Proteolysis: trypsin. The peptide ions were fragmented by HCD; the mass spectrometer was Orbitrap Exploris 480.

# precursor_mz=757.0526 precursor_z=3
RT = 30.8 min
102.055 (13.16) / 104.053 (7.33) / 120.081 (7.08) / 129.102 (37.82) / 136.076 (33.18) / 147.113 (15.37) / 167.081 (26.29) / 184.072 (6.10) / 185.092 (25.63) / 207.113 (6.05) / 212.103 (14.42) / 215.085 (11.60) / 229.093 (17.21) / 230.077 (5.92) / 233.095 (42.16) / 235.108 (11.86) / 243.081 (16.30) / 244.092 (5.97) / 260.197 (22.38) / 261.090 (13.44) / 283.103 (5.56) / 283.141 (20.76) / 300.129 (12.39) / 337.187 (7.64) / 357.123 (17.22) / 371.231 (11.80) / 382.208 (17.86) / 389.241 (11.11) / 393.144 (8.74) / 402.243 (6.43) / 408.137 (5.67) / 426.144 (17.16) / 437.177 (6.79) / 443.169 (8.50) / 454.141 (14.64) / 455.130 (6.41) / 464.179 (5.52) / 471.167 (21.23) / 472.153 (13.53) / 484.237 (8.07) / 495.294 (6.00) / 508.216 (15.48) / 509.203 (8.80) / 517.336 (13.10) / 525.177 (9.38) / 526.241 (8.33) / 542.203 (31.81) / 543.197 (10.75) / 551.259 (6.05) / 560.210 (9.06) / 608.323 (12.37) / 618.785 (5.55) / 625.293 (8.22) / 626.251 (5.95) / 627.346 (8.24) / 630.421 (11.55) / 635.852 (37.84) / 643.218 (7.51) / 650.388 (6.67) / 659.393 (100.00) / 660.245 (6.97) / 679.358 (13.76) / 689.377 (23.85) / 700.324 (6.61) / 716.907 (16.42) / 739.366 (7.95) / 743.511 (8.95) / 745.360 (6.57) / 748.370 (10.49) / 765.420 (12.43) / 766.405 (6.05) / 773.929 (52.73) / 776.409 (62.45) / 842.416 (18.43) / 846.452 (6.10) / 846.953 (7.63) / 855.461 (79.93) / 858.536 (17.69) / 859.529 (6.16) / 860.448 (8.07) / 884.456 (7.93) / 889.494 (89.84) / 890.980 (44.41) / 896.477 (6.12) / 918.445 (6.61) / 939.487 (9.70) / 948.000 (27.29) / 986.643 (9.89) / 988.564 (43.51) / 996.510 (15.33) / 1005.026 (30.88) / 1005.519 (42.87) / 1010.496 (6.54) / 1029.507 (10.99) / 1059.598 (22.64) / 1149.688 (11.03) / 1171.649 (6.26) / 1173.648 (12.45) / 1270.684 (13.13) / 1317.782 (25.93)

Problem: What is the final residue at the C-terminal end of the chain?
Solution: Lysine, written K.

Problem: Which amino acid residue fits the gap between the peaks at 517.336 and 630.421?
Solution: The gap amounts to 113.085; the matching residue is leucine or isoleucine (L/I) at residue mass 113.084.

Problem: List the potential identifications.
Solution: EMNNAYNDPAYKDIIKELK [90%]

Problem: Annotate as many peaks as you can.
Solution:
659.393: y11^2
855.461: y14^2
773.929: y13^2
890.980: y15^2
1005.519: y17^2 iso1
233.095: a2
129.102: y1-18
136.076: Imm-Y
542.203: b5-18
1005.026: y17^2
948.000: y16^2
1317.782: y11
260.197: y2
471.167: b4-18
858.536: y7
357.123: b3-18
229.093: int NN
716.907: y12^2
243.081: b2-18
147.113: y1
996.510: y17-17^2
472.153: b4-17
261.090: b2
102.055: a1
517.336: y4
765.420: y13-17^2
300.129: int NNA
235.108: int AY
371.231: y3-18
630.421: y5
389.241: y3
1149.688: y9
939.487: y16-17^2
560.210: b5
743.511: y6
393.144: int YND
846.953: y14-17^2
104.053: Imm-M
650.388: y11-18^2
846.452: y14-18^2
207.113: int AY-28
230.077: int ND
464.179: int AYND
Another precursor seems to contribute: ENPNAVISGMVINR, 2+, precursor 757.40. Ions: b2 244.092, b6 625.293, y6 689.377, y7 776.409, y8 889.494, y9 988.564, y10 1059.598, y11 1173.648